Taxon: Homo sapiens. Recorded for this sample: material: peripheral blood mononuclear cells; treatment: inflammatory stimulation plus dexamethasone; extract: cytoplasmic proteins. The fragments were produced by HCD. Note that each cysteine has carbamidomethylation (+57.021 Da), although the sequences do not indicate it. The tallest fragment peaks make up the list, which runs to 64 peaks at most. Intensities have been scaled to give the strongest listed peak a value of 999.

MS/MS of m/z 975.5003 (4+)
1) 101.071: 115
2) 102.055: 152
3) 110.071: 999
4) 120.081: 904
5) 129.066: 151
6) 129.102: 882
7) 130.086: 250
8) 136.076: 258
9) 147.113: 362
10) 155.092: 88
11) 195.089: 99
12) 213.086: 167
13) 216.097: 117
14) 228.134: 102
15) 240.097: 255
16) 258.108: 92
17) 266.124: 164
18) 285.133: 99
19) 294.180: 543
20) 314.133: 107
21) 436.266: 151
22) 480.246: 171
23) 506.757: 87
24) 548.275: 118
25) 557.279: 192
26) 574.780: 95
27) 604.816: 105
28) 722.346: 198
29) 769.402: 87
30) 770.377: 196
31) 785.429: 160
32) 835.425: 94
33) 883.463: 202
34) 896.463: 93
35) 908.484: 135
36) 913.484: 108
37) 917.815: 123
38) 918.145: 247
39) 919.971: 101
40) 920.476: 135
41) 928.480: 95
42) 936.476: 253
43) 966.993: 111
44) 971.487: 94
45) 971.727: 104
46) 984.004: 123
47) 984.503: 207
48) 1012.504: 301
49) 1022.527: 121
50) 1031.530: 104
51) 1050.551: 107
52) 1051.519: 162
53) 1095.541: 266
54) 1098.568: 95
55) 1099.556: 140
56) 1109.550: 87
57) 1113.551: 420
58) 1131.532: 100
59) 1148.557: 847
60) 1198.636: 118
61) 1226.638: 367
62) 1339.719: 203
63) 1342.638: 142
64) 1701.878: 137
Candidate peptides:
  (ac)-SQLERNIETIINTFHQYSVKLGHPDTLNQGEFK (confident, 99%)
Modified residues: acetylation on the N-terminus
Theoretical neutral mass: 3897.9650 Da
Mass error: +1.8 ppm
Bonds covered: 18 of 32
Taxon: Homo sapiens
Assignments:
1) 101.071: 115 imm Q
2) 102.055: 152 a1
3) 110.071: 999 imm H
4) 120.081: 904 imm F
5) 129.066: 151 n/a
6) 129.102: 882 y1-H2O
7) 130.086: 250 y1-NH3
8) 136.076: 258 imm Y
9) 147.113: 362 y1
10) 155.092: 88 n/a
11) 195.089: 99 int GH
12) 213.086: 167 int PD
13) 216.097: 117 int NT
14) 228.134: 102 int NI
15) 240.097: 255 b2-H2O
16) 258.108: 92 b2
17) 266.124: 164 int HQ
18) 285.133: 99 int FH
19) 294.180: 543 y2
20) 314.133: 107 int PDT
21) 436.266: 151 int KLGH
22) 480.246: 171 y4
23) 506.757: 87 b8++
24) 548.275: 118 b9-H2O++
25) 557.279: 192 b9++
26) 574.780: 95 y10++
27) 604.816: 105 b10-H2O++
28) 722.346: 198 y6
29) 769.402: 87 b13-NH3++
30) 770.377: 196 b6
31) 785.429: 160 n/a
32) 835.425: 94 y7
33) 883.463: 202 b7
34) 896.463: 93 n/a
35) 908.484: 135 n/a
36) 913.484: 108 n/a
37) 917.815: 123 b23+++
38) 918.145: 247 b23+++ isotope
39) 919.971: 101 b15++
40) 920.476: 135 b15++ isotope
41) 928.480: 95 n/a
42) 936.476: 253 y8
43) 966.993: 111 y17++
44) 971.487: 94 n/a
45) 971.727: 104 n/a
46) 984.004: 123 b16++
47) 984.503: 207 a8
48) 1012.504: 301 b8
49) 1022.527: 121 n/a
50) 1031.530: 104 n/a
51) 1050.551: 107 n/a
52) 1051.519: 162 n/a
53) 1095.541: 266 b9-H2O
54) 1098.568: 95 n/a
55) 1099.556: 140 y19++
56) 1109.550: 87 n/a
57) 1113.551: 420 b9
58) 1131.532: 100 y10-NH3
59) 1148.557: 847 y10
60) 1198.636: 118 a10
61) 1226.638: 367 b10
62) 1339.719: 203 b11
63) 1342.638: 142 y12
64) 1701.878: 137 b14